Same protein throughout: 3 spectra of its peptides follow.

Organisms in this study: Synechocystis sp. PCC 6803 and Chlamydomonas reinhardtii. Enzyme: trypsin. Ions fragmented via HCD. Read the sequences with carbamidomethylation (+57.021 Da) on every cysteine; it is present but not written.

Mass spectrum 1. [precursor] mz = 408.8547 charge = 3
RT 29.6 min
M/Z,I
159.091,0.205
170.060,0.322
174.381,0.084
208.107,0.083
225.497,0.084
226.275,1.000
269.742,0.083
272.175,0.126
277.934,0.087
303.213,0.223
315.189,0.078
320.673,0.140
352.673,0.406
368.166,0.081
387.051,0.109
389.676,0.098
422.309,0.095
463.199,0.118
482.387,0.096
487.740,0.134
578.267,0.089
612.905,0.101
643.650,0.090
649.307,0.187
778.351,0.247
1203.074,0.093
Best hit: WIM[+15.9949]EACDKR 99%
Matched peaks: 778.35: y6 | 303.21: y2 | 159.09: immonium W | 649.31: y5 | 272.18: a2 | 463.20: y7++ | 389.68: y6++ | 578.27: y4

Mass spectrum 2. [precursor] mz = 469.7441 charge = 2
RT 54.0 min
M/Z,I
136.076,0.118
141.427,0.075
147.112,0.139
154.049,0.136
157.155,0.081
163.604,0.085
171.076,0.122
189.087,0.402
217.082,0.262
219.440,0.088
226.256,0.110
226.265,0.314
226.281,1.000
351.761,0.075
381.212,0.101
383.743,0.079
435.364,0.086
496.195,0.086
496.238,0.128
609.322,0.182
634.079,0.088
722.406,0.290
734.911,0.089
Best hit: SEILDAYK 99%
Matched peaks: 189.09: a2 | 722.41: y6 | 217.08: b2 | 609.32: y5 | 147.11: y1 | 496.24: y4 | 136.08: immonium Y | 381.21: y3

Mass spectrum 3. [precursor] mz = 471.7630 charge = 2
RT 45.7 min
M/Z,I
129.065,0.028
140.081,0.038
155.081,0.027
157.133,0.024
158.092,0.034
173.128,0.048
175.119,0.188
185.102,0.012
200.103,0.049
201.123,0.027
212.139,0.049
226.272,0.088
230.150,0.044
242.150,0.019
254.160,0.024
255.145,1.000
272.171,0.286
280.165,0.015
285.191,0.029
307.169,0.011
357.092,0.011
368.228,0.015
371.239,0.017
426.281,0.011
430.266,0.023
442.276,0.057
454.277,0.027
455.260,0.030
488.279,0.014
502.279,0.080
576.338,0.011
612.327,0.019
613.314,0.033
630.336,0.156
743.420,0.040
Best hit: AGAIQMVPR 99%
Matched peaks: 255.15: y2-NH3 | 272.17: y2 | 175.12: y1 | 630.34: y5 | 502.28: y4 | 200.10: b3 | 743.42: y6 | 158.09: y1-NH3 | 613.31: y5-NH3 | 129.07: b2 | 254.16: y2-H2O | 242.15: internal IQ | 371.24: y3

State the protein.
Small ribosomal subunit protein uS7c (rps7, P48267, Chlamydomonas reinhardtii).

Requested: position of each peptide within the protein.
AGAIQMVPR (81-89), WIMEACDKR (104-112), SEILDAYK (123-130).

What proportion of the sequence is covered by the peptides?
The peptides include 26 of the 168 residues of the protein (15%).